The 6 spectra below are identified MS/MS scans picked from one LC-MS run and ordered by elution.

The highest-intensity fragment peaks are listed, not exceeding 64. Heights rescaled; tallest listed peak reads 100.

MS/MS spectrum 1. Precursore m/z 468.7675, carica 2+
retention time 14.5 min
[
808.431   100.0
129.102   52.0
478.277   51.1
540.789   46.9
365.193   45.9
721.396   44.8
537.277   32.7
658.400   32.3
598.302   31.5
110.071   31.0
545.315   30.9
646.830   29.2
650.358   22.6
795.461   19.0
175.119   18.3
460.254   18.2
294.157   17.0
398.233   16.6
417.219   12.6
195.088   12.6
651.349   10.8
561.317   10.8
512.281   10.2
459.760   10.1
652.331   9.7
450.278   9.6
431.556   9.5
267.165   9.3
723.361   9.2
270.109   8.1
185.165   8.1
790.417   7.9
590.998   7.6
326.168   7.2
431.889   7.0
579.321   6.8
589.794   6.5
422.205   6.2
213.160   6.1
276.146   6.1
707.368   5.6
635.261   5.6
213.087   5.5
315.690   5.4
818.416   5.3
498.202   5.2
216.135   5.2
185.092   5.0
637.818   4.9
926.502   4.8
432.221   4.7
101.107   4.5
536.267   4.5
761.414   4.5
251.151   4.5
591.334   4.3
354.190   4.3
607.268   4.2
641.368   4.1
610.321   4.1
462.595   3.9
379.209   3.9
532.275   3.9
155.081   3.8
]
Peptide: KSALSGFAR, probability 99%
Mods: none
Formula: C41H69N13O12
Mass error: +1.7 ppm
Backbone bonds with an ion: 5 of 8
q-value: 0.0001
Assigned peaks:
- 808.43: y8
- 721.40: y7
- 537.28: y5
- 650.36: y6
- 175.12: y1
- 460.25: prec-NH3 2+
- 459.76: prec-H2O 2+
- 790.42: y8-H2O
- 216.14: b2
- 101.11: a1
Likely interfering peptide: HGVALTPDGPMHIKNQR [z=4] - b2 195.09, b3 294.16, b4 365.19, y3 417.22, b5 478.28, y4 545.32, b6 579.32, y5 658.40, y6 795.46, y7 926.50

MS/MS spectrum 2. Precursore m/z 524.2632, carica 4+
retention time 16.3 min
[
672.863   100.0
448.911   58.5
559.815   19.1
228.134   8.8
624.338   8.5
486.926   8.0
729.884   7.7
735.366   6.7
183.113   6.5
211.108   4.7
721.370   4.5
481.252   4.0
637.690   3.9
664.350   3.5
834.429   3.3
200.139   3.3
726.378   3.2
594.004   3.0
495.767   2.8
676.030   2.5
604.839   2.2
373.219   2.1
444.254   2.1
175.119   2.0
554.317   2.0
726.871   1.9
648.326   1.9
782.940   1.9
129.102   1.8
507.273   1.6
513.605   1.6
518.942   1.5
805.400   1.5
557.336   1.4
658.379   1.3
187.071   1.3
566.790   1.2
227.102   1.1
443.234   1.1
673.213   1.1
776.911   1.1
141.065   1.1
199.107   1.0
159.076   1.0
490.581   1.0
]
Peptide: EAVNAGTGVYMLHGRHPER, probability 90%
Mods: none
Formula: C89H140N30O27S
Mass error: +0.6 ppm
Backbone bonds with an ion: 5 of 18
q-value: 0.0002
Assigned peaks:
- 726.38: y12 2+
- 175.12: y1
- 648.33: y10 2+
- 805.40: y14 2+
- 566.79: y9 2+

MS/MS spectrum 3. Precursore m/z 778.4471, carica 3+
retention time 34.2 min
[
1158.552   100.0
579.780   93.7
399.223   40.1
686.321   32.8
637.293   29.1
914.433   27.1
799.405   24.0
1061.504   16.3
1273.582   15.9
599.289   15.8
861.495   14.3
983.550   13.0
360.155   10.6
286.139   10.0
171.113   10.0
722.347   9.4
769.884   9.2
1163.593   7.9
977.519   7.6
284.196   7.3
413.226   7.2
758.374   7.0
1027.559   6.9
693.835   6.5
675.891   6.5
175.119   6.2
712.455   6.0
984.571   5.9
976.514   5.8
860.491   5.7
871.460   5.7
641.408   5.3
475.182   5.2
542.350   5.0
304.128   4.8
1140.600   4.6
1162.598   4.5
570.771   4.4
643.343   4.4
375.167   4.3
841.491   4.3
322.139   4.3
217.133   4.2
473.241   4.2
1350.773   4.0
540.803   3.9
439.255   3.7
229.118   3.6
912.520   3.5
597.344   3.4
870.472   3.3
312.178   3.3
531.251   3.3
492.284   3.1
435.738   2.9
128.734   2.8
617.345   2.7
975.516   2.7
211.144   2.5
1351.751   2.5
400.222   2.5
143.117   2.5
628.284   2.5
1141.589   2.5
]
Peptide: KREVEDLLPLLDAEAVAARPK, probability 90%
Mods: none
Formula: C103H177N29O32
Mass error: +3.4 ppm
Backbone bonds with an ion: 10 of 20
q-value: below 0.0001
Assigned peaks:
- 983.55: b8
- 1027.56: y10
- 675.89: y13 2+
- 712.46: y7
- 641.41: y6
- 542.35: y5
- 841.49: y8
- 1350.77: y13
- 540.80: b9 2+
- 912.52: y9
- 597.34: b10 2+
- 870.47: b7
- 492.28: b8 2+
- 435.74: b7 2+
Likely interfering peptide: LGLDPFDLSGETHR [z=2] - b2 171.11, y1 175.12, b3 284.20, y2 312.18, b4 399.22, y3 413.23, y5 599.29, b6 643.34, y6 686.32, b7 758.37, y7 799.41, b8 871.46, y8 914.43, y9 1061.50, y10 1158.55, y11 1273.58

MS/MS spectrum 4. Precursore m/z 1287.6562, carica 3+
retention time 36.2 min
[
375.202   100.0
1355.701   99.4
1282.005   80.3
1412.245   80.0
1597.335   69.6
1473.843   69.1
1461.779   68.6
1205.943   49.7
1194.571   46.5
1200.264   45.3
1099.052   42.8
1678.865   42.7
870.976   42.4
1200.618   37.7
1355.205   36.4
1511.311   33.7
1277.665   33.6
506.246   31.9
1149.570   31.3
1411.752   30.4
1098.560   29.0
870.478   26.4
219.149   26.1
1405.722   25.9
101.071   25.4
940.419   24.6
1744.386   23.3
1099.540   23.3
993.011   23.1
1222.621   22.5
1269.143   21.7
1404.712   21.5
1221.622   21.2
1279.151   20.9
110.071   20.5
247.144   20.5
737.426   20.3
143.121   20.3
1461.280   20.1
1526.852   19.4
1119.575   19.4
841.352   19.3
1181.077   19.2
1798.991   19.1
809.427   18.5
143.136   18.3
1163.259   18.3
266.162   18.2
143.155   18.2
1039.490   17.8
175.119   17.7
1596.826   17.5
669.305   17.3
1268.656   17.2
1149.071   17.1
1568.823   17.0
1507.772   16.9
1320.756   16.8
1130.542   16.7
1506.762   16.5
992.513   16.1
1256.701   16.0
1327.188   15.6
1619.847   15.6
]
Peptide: FVQMYGDVVLGVQKTPDEDHEPFETAIAAIKKER, probability 90%
Mods: none
Formula: C173H270N44O54S
Mass error: +0.3 ppm
Backbone bonds with an ion: 14 of 33
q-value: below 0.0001
Assigned peaks:
- 375.20: b3
- 1355.70: y24 2+ 13C
- 1412.25: y25 2+ 13C
- 1473.84: y13
- 1194.57: b21 2+
- 1099.05: y19 2+ 13C
- 870.98: y15 2+ 13C
- 1355.21: y24 2+
- 506.25: b4
- 1149.57: y20 2+ 13C
- 1411.75: y25 2+
- 1098.56: y19 2+
- 870.48: y15 2+
- 219.15: a2
- 101.07: imm(Q)
- 940.42: b8
- 993.01: y17 2+ 13C
- 110.07: imm(H)
- 247.14: b2
- 737.43: y13 2+
- 1461.28: y26 2+
- 841.35: b7
- 1039.49: b9
- 175.12: y1
- 1596.83: y29 2+
- 669.31: b5
- 1268.66: y22-NH3 2+
- 1149.07: y20 2+
- 992.51: y17 2+

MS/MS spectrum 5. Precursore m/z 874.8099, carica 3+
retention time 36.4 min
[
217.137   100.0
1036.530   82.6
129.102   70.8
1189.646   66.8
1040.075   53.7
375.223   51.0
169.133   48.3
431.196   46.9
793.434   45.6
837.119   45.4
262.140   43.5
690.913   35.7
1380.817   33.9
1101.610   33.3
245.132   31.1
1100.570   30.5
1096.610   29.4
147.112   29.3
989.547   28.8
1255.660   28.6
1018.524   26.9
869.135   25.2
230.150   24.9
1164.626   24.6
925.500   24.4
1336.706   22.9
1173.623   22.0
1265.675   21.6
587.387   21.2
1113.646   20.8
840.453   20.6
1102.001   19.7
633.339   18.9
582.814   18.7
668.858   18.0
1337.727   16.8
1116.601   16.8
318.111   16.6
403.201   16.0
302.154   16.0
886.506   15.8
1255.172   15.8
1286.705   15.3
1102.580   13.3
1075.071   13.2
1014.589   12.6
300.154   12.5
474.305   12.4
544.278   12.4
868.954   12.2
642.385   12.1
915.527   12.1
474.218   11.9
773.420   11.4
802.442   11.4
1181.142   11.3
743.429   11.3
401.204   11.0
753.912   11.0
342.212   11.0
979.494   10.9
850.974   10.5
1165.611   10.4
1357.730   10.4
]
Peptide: IMGEITKITEGIATKGNYDLVLDK, probability 99%
Mods: none
Formula: C116H196N28O38S
Mass error: +3.5 ppm
Backbone bonds with an ion: 19 of 23
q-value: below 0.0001
Assigned peaks:
- 217.14: a2
- 1036.53: y9
- 129.10: y1-H2O
- 1189.65: y22 2+
- 1040.08: y19 2+
- 375.22: y3
- 431.20: b4
- 793.43: y22 3+
- 262.14: y2
- 245.13: b2
- 1096.61: y20 2+
- 147.11: y1
- 989.55: y18 2+
- 1018.52: b19 2+
- 869.14: prec-NH3 3+
- 230.15: int(TK)
- 1164.63: y10
- 925.50: y17 2+
- 1336.71: y12
- 1173.62: b11
- 1265.68: y11
- 633.34: y11 2+
- 582.81: y10 2+
- 668.86: y12 2+
- 1116.60: b10
- 318.11: int(MGE)
- 403.20: a4
- 302.15: b3
- 886.51: b8
- 1255.17: y23 2+
- 1286.71: b12
- 1075.07: b20 2+
- 300.15: int(GEI)
- 544.28: b5
- 868.95: y16 2+
- 773.42: b7
- 1181.14: b22 2+
- 401.20: int(GEIT)
- 753.91: y14 2+
- 1357.73: b13
Likely interfering peptide: AGLGAPAVVVIGDVVKER [z=2] - y7 802.44, y8 915.53, y9 1014.59, y13 1380.82

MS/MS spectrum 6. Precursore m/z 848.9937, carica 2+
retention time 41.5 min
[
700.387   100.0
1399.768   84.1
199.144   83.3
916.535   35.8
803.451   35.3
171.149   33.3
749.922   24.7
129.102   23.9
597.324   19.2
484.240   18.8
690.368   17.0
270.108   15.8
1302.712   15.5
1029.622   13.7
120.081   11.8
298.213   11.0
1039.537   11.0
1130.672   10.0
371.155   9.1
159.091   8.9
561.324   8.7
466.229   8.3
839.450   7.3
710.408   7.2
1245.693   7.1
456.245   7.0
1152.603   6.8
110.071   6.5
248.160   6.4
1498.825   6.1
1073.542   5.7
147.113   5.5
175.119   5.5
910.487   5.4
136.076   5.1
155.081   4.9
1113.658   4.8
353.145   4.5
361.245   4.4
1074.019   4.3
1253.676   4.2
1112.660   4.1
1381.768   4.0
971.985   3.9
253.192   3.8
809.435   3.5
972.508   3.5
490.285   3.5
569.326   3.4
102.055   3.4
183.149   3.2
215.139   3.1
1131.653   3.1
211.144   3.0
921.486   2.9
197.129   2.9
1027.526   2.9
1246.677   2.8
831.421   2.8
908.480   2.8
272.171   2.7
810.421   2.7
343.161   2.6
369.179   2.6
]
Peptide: VVVPGDTLIIEAELTK, probability 99%
Mods: none
Formula: C77H133N17O25
Mass error: +4.1 ppm
Backbone bonds with an ion: 14 of 15
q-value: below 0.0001
Assigned peaks:
- 700.39: y13 2+
- 1399.77: y13
- 199.14: b2
- 916.54: y8
- 803.45: y7
- 171.15: a2
- 749.92: y14 2+
- 129.10: y1-H2O
- 597.32: int(PGDTLI)
- 484.24: int(PGDTL)
- 690.37: y6
- 270.11: int(PGD)
- 1302.71: y12
- 1029.62: y9
- 298.21: b3
- 1130.67: y10
- 371.16: int(PGDT)
- 561.32: y5
- 1245.69: y11
- 248.16: y2
- 1498.83: y14
- 147.11: y1
- 155.08: int(PG)
- 1113.66: y10-H2O 13C
- 361.25: y3
- 1112.66: y10-H2O
- 1381.77: y13-H2O
- 490.29: y4
- 102.06: imm(E)
- 215.14: int(TL)
- 197.13: int(VP)
- 369.18: int(VPGD)

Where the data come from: Sample: Akkermansia muciniphila ATCC BAA-835. Conditions of this sample: strain: MucT (ATCC BAA-835); material: cells; medium: basal medium; treatment: vehicle control; time: 21 h. The digest was prepared with trypsin. The fragmentation method was HCD, and the measurements were made on Orbitrap Exploris 480.